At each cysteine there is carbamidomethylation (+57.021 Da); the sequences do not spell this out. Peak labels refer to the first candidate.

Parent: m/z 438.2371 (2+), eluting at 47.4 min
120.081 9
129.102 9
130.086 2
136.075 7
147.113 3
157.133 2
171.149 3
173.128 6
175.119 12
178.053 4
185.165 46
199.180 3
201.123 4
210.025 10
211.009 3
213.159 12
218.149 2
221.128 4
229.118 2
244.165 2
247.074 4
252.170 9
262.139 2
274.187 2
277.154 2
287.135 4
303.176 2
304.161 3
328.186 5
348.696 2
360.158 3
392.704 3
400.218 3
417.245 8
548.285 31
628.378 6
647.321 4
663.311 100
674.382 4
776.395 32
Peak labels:
| m/z | ion |
|---|---|
| 175.12 | y1 +R |
| 304.16 | y2 +E |
| 417.25 | y3 +I |
| 548.29 | y4 +M |
| 663.31 | y5 +D |
| 776.40 | y6 +L |
| 213.16 | b2 +VL |
| 328.19 | b3 +D |
| 287.14 | y2-NH3 |
| 400.22 | y3-NH3 |
| 185.17 | a2 |
| 201.12 | internal LD-CO |
| 229.12 | internal LD |
| 247.07 | internal DM |
| 360.16 | internal LDM |
Candidate: VLDMIER
Reliability: almost certain
Mods: none | Formula: C37H66N10O12S | Mass error: +1.6 ppm | Share of listed intensity explained: 72% | Backbone bonds with an ion: 6 of 6 | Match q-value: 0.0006 | Source protein: ATP-dependent RNA helicase eIF4A (TIF1, P87206) | Location: 152-158 | Observed mass: 874.460 Da | Order not fixed by the main ion series: none

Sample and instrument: The origin of the sample is Candida albicans. Sample details: strain: SC5314; material: biofilm-derived extracellular vesicles; medium: RPMI 1640 with HEPES; time: 48 h biofilm growth. Protein cleavage by trypsin. Which instrument? Q Exactive HF.